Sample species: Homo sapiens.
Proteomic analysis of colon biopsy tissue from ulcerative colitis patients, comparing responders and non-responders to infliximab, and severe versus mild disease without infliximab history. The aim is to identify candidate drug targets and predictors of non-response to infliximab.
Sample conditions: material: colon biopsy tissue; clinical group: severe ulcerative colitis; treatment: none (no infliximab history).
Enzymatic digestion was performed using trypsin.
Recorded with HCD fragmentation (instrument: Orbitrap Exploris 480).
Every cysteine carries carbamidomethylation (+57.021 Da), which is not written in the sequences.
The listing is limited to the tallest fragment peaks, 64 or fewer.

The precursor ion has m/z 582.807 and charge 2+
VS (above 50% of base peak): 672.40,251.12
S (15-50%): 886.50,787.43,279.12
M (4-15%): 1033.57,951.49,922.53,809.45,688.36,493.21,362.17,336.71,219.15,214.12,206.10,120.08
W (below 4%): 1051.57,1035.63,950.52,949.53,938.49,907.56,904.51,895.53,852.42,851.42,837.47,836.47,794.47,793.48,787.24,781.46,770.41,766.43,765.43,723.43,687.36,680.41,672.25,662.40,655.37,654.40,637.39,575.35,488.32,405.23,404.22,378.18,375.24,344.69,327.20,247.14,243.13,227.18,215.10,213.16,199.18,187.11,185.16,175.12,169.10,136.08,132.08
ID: MFVDPSLTVR
Estimated confidence: confident, 99%
Backbone bonds with an ion: 8 of 9
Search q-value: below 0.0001
Observed mass: 1163.599 Da
Termini: one end was not made by the enzyme
Peaks accounted for:
175.12 → y1
375.24 → y3
488.32 → y4
575.35 → y5
672.40 → y6
336.71 → y6^2
787.43 → y7
886.50 → y8
1033.57 → y9
279.12 → b2
378.18 → b3
493.21 → b4
654.40 → y6-H2O
655.37 → y6-NH3
770.41 → y7-NH3
251.12 → a2
187.11 → int VD-CO
215.10 → int VD
219.15 → int FV-CO
247.14 → int FV
362.17 → int FVD
120.08 → immonium F